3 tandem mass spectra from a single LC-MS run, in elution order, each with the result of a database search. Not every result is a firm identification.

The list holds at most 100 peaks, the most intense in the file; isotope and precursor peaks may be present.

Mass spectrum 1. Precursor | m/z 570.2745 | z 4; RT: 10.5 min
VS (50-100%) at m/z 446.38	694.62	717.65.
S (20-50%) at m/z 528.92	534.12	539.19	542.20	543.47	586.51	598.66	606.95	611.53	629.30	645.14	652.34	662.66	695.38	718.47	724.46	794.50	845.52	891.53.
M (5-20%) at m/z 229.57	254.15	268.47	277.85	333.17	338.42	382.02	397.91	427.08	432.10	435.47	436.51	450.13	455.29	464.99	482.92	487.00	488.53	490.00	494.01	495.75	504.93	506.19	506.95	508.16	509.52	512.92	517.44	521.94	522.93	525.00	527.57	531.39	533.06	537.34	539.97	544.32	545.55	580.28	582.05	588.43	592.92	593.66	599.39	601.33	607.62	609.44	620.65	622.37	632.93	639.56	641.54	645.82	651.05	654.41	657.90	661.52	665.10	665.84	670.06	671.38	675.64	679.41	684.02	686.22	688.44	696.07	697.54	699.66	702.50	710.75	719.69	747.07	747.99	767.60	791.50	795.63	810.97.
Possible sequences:
* RPM(+15.99)GQMKPDDSKPPVYGAC(+57.02)K - favoured, 65%
* RPMGQM(+15.99)KPDDSKPPVYGAC(+57.02)K - outside chance, 35%
Source protein: Fumarylacetoacetase (FAH, P16930)
Precursor neutral mass: 2277.069 Da
Peak annotations, taking the likeliest candidate: y4 (435.47), y12^3+ or y8^2+ (446.38), b5 (586.51), y11^2+ (611.53), y6-H2O (679.41), b12^2+ (694.62), y6 (697.54), y13^2+ (717.65), b14^2+ (791.50), y7 (794.50), y7 isotope (795.63), b7 (845.52), y8 (891.53)

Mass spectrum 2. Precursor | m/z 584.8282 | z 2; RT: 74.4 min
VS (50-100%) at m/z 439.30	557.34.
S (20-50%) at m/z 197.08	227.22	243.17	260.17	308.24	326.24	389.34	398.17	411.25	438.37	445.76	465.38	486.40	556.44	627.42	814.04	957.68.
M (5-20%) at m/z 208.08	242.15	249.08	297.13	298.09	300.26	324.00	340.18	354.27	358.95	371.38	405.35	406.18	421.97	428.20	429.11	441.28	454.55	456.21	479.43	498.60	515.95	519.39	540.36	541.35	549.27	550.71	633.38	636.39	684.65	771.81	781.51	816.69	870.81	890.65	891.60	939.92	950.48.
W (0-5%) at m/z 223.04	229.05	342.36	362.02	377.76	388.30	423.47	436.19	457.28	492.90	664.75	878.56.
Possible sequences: unassigned
Precursor neutral mass: 1167.642 Da

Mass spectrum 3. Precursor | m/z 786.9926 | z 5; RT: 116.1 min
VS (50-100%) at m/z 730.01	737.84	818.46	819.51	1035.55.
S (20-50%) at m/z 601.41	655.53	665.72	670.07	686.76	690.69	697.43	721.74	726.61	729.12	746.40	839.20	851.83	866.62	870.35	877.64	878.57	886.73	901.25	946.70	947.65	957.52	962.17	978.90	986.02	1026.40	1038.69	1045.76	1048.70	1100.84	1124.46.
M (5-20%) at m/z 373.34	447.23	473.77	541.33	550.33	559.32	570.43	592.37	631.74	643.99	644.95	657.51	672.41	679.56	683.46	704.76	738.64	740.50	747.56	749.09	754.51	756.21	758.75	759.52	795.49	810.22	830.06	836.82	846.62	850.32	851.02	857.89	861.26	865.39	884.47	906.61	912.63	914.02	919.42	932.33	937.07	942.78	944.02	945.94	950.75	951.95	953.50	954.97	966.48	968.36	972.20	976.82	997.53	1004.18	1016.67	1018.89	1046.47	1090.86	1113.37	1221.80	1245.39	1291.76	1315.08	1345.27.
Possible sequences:
* GGASEHITTLAYQELPTADLMQEWGDAVQYNPAIIK - probable, 90%
Modified residues: none
Precursor mass error: +3.1 ppm
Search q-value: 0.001
Source protein: Complement component C8 beta chain (C8B, P07358)
Precursor neutral mass: 3929.927 Da
Peak annotations: y3 (373.34), y5 (541.33), b12^2+ (601.41), y6 (655.53), b13^2+ (665.72), b14^2+ (730.01), y7 (818.46), y7 isotope (819.51), y8 (946.70), b19^2+ (978.90), b11 (1038.69), y9 (1045.76), y18^2+ (1046.47), b21^2+ (1100.84)

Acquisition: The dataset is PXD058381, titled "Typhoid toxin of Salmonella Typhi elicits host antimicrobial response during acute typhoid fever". The analysed material came from Homo sapiens. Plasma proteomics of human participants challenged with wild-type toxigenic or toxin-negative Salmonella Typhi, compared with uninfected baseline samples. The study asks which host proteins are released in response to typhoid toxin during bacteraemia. Sample details: material: blood plasma, immunodepleted of 14 abundant proteins. Proteins were subjected to digestion with trypsin. For these measurements the instrument was LTQ Orbitrap Elite and fragmentation was done by CID. Low-resolution MS/MS; allow 0.5 m/z on fragment masses.